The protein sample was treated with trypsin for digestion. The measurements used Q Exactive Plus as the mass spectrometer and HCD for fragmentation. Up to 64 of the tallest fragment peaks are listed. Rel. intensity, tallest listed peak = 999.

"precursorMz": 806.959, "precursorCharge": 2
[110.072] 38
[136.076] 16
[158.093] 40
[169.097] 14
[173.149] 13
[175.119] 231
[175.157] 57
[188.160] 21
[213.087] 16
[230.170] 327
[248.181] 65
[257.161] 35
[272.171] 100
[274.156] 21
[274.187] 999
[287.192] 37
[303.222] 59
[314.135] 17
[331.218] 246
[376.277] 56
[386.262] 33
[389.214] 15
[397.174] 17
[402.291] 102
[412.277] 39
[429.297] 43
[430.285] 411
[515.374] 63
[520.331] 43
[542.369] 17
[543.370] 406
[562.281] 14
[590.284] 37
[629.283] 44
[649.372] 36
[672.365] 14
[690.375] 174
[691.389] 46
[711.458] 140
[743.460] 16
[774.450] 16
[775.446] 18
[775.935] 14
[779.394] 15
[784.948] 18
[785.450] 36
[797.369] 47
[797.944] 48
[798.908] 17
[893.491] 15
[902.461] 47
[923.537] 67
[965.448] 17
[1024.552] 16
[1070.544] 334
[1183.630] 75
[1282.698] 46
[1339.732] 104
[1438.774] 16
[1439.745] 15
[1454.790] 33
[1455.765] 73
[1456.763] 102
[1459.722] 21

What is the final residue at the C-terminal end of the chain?
Residue: arginine (R).

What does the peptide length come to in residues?
13 residues in total.

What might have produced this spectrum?
1. (tmt)-TVLPAPDTTVDVR | very high, 99%

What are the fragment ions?
274.187 y2; 430.285 b2; 543.370 b3; 1070.544 y10; 230.170 intact tag; 331.218 b1; 175.119 y1; 690.375 y6; 711.458 b5; 1339.732 b11; 402.291 a2; 1183.630 y11; 923.537 b7; 515.374 a3; 303.222 a1; 902.461 y8; 1282.698 y12; 158.093 y1-NH3; 412.277 b2-H2O; 257.161 y2-NH3; 314.135 internal PDT; 213.087 internal PD; 389.214 y3; 672.365 y6-H2O; 169.097 internal PA

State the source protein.
Cobaltochelatase subunit CobS (cobS, A0A222EVW5), residues 15 to 27; number of other genes with the same peptide: 1.

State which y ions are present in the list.
y1, y2, y3, y6, y8, y10, y11 and y12.